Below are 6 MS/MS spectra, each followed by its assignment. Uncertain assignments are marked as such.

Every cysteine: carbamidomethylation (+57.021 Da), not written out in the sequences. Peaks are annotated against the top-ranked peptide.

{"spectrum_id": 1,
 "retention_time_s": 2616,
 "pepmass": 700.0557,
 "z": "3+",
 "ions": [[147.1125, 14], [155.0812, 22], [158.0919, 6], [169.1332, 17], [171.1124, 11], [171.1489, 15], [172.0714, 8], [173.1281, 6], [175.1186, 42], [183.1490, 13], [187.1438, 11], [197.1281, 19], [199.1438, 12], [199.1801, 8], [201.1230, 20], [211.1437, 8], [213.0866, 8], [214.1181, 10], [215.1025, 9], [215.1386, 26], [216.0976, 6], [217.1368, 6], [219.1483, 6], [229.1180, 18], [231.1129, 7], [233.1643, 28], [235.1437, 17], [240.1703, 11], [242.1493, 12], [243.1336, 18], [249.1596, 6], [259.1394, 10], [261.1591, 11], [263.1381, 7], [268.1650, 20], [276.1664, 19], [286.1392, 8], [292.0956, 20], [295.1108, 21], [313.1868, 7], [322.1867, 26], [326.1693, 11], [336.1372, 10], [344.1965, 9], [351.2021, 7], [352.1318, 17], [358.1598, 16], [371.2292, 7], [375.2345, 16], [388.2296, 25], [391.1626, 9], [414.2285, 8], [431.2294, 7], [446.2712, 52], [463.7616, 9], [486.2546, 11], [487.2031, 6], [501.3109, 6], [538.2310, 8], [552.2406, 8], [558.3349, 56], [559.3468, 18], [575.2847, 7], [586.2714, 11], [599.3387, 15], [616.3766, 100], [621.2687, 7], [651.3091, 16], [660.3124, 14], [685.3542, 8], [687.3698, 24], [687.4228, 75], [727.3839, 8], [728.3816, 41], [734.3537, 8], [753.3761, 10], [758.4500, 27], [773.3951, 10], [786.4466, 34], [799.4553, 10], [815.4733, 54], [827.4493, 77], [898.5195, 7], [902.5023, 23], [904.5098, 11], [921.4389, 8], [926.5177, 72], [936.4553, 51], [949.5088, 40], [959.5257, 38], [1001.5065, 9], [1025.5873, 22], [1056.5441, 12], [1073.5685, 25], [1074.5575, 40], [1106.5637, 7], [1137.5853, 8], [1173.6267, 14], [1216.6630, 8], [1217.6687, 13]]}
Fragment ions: 175.1186 y1 +R; 276.1664 y2 +T; 375.2345 y3 +V; 446.2712 y4 +A; 616.3766 y6 +GI; 758.4500 y8 +AA; 815.4733 y9 +G; 902.5023 y10 +S; 959.5257 y11 +G; 1073.5685 y12 +N; 371.2292 b3 +KIE; 486.2546 b4 +D; 599.3387 b5 +I; 728.3816 b6 +E; 827.4493 b7 +V; 414.2285 b7²⁺; 926.5177 b8 +V; 463.7616 b8²⁺; 1025.5873 b9 +V; 158.0919 y1-NH3; 259.1394 y2-NH3; 1056.5441 y12-NH3; 799.4553 a7; 898.5195 a8; 171.1124 internal-GI; 171.1489 internal-VV-CO; 172.0714 internal-NG; 173.1281 internal-VT-CO; 199.1438 internal-VV; 201.1230 internal-VT; 214.1181 internal-VN; 215.1386 internal-IE-CO; 216.0976 internal-SGA; 229.1180 internal-DI; 242.1493 internal-AGI; 243.1336 internal-IE; 313.1868 internal-VVN; 358.1598 internal-IED; 487.2031 internal-EDIE
Plausible peptides:
1) KIEDIEVVVNGSGAAGIAVTR [confident, 99%]

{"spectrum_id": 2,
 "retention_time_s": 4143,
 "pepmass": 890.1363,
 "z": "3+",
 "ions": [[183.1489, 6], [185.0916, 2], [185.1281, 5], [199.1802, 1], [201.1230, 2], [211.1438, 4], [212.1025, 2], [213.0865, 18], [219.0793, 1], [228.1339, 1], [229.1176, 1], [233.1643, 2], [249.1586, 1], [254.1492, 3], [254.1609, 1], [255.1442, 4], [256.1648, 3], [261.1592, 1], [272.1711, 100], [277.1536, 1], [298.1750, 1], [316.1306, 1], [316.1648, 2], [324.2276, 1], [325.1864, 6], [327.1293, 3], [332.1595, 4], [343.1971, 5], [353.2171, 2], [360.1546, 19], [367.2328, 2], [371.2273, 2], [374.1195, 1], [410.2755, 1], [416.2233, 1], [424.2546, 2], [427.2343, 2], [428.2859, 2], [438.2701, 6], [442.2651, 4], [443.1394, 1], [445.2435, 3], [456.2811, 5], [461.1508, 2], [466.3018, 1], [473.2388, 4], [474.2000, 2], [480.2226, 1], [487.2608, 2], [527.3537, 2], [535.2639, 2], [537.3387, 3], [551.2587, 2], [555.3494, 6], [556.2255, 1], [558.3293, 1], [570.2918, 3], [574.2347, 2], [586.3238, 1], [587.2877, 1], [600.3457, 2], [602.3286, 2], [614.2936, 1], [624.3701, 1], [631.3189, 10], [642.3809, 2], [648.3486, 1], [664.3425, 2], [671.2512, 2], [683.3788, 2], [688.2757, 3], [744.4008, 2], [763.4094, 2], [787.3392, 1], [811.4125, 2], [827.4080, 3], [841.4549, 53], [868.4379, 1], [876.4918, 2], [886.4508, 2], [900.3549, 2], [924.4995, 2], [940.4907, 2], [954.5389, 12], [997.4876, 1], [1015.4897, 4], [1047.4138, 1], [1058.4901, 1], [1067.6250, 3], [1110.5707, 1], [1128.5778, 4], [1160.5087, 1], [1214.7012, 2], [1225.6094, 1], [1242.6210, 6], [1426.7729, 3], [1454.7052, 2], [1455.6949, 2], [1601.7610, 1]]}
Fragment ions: 272.1711 y2 +PR; 631.3189 y5 +PFD; 316.1648 y5²⁺; 744.4008 y6 +L; 841.4549 y7 +P; 954.5389 y8 +L; 1067.6250 y9 +I; 1214.7012 y10 +F; 1426.7729 y12 +PD; 185.1281 b2 +AI; 256.1648 b3 +A; 343.1971 b4 +S; 456.2811 b5 +L; 555.3494 b6 +V; 642.3809 b7 +S; 886.4508 b9 +DE; 1015.4897 b10 +E; 1128.5778 b11 +L; 1242.6210 b12 +N; 1454.7052 b14 +PD; 1601.7610 b15 +F; 254.1609 y2-H2O; 255.1442 y2-NH3; 614.2936 y5-NH3; 325.1864 b4-H2O; 438.2701 b5-H2O; 537.3387 b6-H2O; 624.3701 b7-H2O; 868.4379 b9-H2O; 997.4876 b10-H2O; 1110.5707 b11-H2O; 428.2859 a5; 527.3537 a6; 183.1489 internal-LP-CO; 185.0916 internal-PD-CO; 201.1230 internal-SL; 211.1438 internal-LP; 212.1025 internal-NP; 213.0865 internal-PD; 228.1339 internal-LN; 233.1643 internal-FI-CO; 261.1592 internal-FI; 324.2276 internal-ILP; 327.1293 internal-NPD; 360.1546 internal-PDF; 371.2273 internal-ASLV; 374.1195 internal-DEE; 461.1508 internal-SDEE; 473.2388 internal-PDFI; 474.2000 internal-NPDF; 570.2918 internal-PLPFD; 586.3238 internal-PDFIL; 683.3788 internal-PDFILP
Plausible peptides:
1) AIASLVSDEELNPDFILPLPFDPR [confident, 99%]

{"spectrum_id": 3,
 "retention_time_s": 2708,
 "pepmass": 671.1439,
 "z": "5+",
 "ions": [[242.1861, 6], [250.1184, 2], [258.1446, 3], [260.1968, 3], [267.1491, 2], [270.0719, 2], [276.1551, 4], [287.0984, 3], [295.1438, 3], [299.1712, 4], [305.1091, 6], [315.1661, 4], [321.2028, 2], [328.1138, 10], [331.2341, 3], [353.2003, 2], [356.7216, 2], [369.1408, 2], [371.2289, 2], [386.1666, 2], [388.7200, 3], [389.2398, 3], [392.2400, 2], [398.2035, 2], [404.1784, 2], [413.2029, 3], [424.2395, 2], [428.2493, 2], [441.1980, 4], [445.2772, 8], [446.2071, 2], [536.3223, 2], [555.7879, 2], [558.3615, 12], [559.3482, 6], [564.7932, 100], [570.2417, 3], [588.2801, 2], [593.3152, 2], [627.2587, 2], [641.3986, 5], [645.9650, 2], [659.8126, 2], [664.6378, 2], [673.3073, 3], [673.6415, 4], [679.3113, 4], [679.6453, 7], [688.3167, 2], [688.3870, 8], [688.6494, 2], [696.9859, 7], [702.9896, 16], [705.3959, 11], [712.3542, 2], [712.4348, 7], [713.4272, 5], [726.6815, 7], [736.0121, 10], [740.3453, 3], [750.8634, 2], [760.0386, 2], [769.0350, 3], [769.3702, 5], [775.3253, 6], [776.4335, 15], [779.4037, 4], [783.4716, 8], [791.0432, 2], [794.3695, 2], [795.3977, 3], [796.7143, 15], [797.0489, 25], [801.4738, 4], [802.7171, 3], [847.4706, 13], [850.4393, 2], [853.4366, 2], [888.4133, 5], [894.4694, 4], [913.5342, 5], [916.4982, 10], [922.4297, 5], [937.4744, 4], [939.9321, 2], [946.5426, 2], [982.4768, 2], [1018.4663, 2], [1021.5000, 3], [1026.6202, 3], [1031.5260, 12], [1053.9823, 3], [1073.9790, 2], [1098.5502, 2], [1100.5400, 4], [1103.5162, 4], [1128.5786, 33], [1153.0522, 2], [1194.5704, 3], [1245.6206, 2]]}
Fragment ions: 260.1968 y2 +LK; 331.2341 y3 +A; 445.2772 y4 +N; 558.3615 y5 +I; 705.3959 y6 +M(+15.99); 353.2003 y6²⁺; 776.4335 y7 +A; 388.7200 y7²⁺; 847.4706 y8 +A; 424.2395 y8²⁺; 946.5426 y9 +V; 242.1861 b2 +LK; 371.2289 b3 +E; 775.3253 b6 +ECD; 888.4133 b7 +I; 1098.5502 b9 +PI; 1245.6206 b10 +F; 1018.4663 b17²⁺; 679.3113 b17³⁺; 1053.9823 b18²⁺ +A; 702.9896 b18³⁺; 1103.5162 b19²⁺ +V; 736.0121 b19³⁺; 1153.0522 b20²⁺ +V; 769.0350 b20³⁺; 802.7171 b21³⁺ +T; 428.2493 y4-NH3; 641.3986 y6-CH4SO; 321.2028 y6-CH4SO²⁺; 712.4348 y7-CH4SO; 356.7216 y7-CH4SO²⁺; 783.4716 y8-CH4SO; 392.2400 y8-CH4SO²⁺; 740.3453 b12-H2O²⁺; 1194.5704 b21-H2O²⁺; 299.1712 internal-INA; 446.2071 internal-AM(+15.99)IN; 679.6453 b17³⁺+i; 769.3702 b20³⁺+i
Plausible peptides:
1) LKEECDIPIFHDDQHGTAVVTVAAM(+15.99)INALK [confident, 99%]

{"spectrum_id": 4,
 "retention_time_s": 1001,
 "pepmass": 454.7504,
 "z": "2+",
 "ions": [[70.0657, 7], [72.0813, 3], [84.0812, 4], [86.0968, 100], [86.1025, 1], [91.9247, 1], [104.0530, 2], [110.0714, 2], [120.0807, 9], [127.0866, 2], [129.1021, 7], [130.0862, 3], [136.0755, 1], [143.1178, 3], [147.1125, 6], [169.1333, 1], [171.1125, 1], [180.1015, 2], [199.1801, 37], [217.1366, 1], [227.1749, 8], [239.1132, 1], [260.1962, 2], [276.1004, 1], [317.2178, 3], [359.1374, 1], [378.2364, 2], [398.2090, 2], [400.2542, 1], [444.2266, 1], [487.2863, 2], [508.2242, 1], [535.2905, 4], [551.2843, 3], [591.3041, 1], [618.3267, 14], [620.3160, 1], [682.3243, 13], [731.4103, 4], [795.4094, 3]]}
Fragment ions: 147.1125 y1 +K; 260.1962 y2 +L; 317.2178 y3 +G; 535.2905 y5 +SM; 682.3243 y6 +M(+15.99); 795.4094 y7 +L; 398.2090 y7²⁺; 227.1749 b2 +LL; 129.1021 y1-H2O; 130.0862 y1-NH3; 618.3267 y6-CH4SO; 731.4103 y7-CH4SO; 199.1801 a2; 143.1178 internal-GL-CO; 171.1125 internal-GL; 276.1004 internal-SMG; 84.0812 K-NH3 immonium; 86.0968 L/I immonium; 104.0530 M immonium
Plausible peptides:
1) LLM(+15.99)SMGLK [likely, 70%]
2) LLMSM(+15.99)GLK [unlikely, 30%]
The site of the modification is ambiguous.

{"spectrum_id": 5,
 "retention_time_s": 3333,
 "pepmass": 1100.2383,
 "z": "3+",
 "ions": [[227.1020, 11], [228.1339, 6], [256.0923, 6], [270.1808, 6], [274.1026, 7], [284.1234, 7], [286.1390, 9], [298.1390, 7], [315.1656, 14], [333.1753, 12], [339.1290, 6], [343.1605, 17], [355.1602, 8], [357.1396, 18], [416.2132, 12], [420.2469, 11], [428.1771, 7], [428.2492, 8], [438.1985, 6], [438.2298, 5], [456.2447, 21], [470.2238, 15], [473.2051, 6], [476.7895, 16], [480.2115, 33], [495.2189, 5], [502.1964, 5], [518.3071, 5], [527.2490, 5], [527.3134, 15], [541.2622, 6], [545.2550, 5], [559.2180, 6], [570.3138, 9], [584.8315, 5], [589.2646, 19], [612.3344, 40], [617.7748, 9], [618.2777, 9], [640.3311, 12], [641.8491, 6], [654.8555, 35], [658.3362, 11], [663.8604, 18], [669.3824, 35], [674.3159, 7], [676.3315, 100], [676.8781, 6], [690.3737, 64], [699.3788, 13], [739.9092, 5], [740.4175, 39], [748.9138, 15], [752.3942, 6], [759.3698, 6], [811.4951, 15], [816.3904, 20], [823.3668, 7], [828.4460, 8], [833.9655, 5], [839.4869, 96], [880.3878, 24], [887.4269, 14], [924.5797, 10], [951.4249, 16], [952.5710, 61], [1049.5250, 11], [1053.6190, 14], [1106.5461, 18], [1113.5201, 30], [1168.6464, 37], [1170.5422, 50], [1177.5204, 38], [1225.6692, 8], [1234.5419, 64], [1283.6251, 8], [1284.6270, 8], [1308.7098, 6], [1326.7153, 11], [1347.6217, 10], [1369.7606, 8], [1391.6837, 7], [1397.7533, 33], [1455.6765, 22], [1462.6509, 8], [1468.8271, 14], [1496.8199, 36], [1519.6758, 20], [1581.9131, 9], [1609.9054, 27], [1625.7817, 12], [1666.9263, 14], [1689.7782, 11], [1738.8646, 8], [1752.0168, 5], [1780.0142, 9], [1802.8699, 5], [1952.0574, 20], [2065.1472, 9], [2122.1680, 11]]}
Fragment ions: 333.1753 y3 +EGK; 480.2115 y4 +M(+15.99); 676.3315 y6 +PV; 823.3668 y7 +M(+15.99); 880.3878 y8 +G; 951.4249 y9 +A; 1177.5204 y11 +PE; 589.2646 y11²⁺; 1234.5419 y12 +G; 617.7748 y12²⁺; 1347.6217 y13 +I; 674.3159 y13²⁺; 1462.6509 y14 +D; 1519.6758 y15 +G; 1689.7782 y17 +GL; 1802.8699 y18 +L; 570.3138 b4; 669.3824 b5 +V; 740.4175 b6 +A; 839.4869 b7 +V; 420.2469 b7²⁺; 952.5710 b8 +I; 476.7895 b8²⁺; 1053.6190 b9 +T; 527.3134 b9²⁺; 1168.6464 b10 +D; 584.8315 b10²⁺; 1225.6692 b11 +G; 1326.7153 b12 +T; 663.8604 b12²⁺; 1397.7533 b13 +A; 699.3788 b13²⁺; 1496.8199 b14 +V; 748.9138 b14²⁺; 1609.9054 b15 +L; 1666.9263 b16 +G; 833.9655 b16²⁺; 1780.0142 b17 +L; 1952.0574 b19 +GD; 2065.1472 b20 +I; 2122.1680 b21 +G; 315.1656 y3-H2O; 416.2132 y4-CH4SO; 612.3344 y6-CH4SO; 759.3698 y7-CH4SO; 816.3904 y8-CH4SO; 887.4269 y9-CH4SO; 1113.5201 y11-CH4SO; 1170.5422 y12-CH4SO; 1283.6251 y13-CH4SO; 1455.6765 y15-CH4SO; 1625.7817 y17-CH4SO; 1738.8646 y18-CH4SO; 518.3071 b9-H2O²⁺; 1308.7098 b12-H2O; 654.8555 b12-H2O²⁺; 690.3737 b13-H2O²⁺; 739.9092 b14-H2O²⁺; 811.4951 a7; 924.5797 a8; 1369.7606 a13; 1468.8271 a14; 1581.9131 a15; 1752.0168 a17; 227.1020 internal-PE; 228.1339 internal-NL; 256.0923 internal-TDG-H2O; 270.1808 internal-VAV; 274.1026 internal-TDG; 284.1234 internal-GPE; 286.1390 internal-LGD; 298.1390 internal-PEA; 343.1605 internal-GLGD; 355.1602 internal-GPEA; 473.2051 internal-PVM(+15.99)E; 502.1964 internal-PEAGM(+15.99); 618.2777 y12²⁺+i; 1284.6270 y13-CH4SO+i
Plausible peptides:
1) RWNLVAVITDGTAVLGLGDIGPEAGM(+15.99)PVM(+15.99)EGK [probable, 90%]

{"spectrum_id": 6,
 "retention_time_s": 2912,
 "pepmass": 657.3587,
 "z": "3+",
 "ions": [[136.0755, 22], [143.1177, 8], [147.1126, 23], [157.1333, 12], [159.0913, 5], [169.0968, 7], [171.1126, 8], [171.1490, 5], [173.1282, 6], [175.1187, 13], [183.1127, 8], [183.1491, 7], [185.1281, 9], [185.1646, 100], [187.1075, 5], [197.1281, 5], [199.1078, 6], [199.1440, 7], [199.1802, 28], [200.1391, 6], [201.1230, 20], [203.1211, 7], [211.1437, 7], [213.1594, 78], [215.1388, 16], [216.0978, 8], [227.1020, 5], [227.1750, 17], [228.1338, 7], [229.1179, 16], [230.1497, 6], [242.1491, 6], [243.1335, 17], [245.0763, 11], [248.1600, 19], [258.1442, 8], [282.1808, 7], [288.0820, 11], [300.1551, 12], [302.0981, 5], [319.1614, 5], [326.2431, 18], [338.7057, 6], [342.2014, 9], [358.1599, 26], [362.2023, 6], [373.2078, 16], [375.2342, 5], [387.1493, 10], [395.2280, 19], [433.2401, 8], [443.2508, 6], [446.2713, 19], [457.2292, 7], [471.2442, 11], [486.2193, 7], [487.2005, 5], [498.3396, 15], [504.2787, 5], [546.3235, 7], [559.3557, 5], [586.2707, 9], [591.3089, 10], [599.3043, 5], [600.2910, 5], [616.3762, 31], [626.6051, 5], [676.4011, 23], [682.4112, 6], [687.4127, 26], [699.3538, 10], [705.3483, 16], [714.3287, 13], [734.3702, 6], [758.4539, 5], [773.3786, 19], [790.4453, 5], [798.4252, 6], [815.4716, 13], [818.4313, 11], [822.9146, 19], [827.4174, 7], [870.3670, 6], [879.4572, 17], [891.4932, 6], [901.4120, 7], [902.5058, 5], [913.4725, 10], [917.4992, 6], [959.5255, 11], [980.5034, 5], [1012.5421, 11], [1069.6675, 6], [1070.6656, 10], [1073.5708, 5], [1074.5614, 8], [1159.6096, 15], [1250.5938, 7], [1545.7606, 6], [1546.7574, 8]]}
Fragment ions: 175.1187 y1 +R; 375.2342 y3 +VT; 446.2713 y4 +A; 559.3557 y5 +I; 616.3762 y6 +G; 687.4127 y7 +A; 758.4539 y8 +A; 815.4716 y9 +G; 902.5058 y10 +S; 959.5255 y11 +G; 1073.5708 y12 +N; 243.1335 b2 +IE; 358.1599 b3 +D; 471.2442 b4 +I; 600.2910 b5 +E; 699.3538 b6 +V; 798.4252 b7 +V; 215.1388 a2; 443.2508 a4
Plausible peptides:
1) IEDIEVVVNGSGAAGIAVTR [confident, 99%]

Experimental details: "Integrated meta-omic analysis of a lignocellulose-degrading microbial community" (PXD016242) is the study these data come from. The sample was digested using trypsin. Setup: Q Exactive, HCD.